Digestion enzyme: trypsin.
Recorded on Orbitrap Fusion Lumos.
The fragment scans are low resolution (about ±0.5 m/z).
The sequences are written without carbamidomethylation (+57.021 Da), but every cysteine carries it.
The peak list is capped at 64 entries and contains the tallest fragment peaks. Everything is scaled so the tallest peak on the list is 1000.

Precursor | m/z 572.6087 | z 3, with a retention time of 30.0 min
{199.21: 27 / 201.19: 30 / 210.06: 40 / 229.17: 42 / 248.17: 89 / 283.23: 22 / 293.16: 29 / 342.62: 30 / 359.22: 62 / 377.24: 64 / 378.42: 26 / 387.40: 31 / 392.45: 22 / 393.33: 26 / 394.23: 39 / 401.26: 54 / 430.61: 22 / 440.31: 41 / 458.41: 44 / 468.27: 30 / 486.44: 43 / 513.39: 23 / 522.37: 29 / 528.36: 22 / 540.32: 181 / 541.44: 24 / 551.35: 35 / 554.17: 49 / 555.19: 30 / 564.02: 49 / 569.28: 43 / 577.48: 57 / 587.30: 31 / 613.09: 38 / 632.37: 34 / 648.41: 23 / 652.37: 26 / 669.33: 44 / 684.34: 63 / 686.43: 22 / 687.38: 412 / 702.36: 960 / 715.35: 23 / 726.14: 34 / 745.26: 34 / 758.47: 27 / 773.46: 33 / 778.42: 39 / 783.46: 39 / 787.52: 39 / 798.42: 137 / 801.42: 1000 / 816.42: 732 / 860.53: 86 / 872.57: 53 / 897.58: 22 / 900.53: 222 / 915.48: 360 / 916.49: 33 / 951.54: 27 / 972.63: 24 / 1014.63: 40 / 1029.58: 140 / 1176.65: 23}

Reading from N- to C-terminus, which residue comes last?
K = lysine.

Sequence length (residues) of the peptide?
14 residues in total.

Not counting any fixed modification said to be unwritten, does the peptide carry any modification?
No, nothing to report.

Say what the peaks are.
248.17 is y2+, 377.24 is y3+, 540.32 is y4+, 687.38 is y5+, 816.42 is y6+, 915.48 is y7+, 1014.63 is y8+, 587.30 is b5+, 702.36 is b6+, 801.42 is b7+, 401.26 is b7++, 900.53 is b8+, 1029.58 is b9+, 1176.65 is b10+, 359.22 is y3-H2O+, 522.37 is y4-H2O+, 669.33 is y5-H2O+, 798.42 is y6-H2O+, 468.27 is b4-H2O+, 569.28 is b5-H2O+, 684.34 is b6-H2O+, 541.44 is y4+ iso1, 916.49 is y7+ iso1

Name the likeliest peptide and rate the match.
ERAETDVVEFYETK
Match probability: 0.99